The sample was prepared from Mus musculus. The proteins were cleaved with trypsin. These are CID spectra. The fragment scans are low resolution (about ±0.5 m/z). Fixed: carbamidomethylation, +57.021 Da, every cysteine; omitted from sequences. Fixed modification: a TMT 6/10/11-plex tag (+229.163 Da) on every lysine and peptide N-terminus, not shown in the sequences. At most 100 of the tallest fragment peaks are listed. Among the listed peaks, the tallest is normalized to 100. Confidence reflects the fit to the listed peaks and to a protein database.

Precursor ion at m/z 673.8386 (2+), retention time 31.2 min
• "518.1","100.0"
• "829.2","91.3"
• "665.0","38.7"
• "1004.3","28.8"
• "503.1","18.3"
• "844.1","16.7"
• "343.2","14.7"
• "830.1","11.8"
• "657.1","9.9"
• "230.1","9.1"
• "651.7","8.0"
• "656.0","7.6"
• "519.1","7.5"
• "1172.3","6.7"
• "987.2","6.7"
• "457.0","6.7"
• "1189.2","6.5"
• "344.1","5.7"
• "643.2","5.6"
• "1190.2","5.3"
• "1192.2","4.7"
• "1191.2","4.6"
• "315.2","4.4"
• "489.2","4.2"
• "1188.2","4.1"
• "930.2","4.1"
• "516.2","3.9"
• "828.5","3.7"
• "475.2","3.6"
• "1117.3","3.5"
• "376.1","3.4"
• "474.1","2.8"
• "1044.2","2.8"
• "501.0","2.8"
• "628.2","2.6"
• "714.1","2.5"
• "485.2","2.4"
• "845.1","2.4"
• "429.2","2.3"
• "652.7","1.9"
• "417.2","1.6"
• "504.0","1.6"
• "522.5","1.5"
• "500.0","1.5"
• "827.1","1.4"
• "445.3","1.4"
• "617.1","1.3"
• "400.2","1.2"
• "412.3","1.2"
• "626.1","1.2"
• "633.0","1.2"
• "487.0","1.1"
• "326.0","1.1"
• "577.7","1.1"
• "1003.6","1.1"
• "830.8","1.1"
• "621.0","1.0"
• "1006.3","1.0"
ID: ICPNDTGGQR, 99%
Mods: only the fixed ones | Elemental formula: C51[13C]4H92N17[15N]O19S | Mass error: +1.1 ppm | Share of listed intensity explained: 73% | Bonds covered: 7 of 9 | From protein: Semaphorin-3C (Sema3c, Q62181) | Precursor neutral mass: 1345.663 Da | Order taken from the database: P3-N4
Fragment matches: 315.2 a1, 343.2 b1, 475.2 a2, 485.2 b2-H2O, 501.0 y5-NH3, 503.1 b2, 504.0 b2 iso1, 518.1 y5, 519.1 y5 iso1, 665.0 prec-H2O^2+, 714.1 b4, 829.2 b5, 830.1 b5 iso1, 844.1 y8, 845.1 y8 iso1, 930.2 b6, 1004.3 y9, 1044.2 b8, 1172.3 b9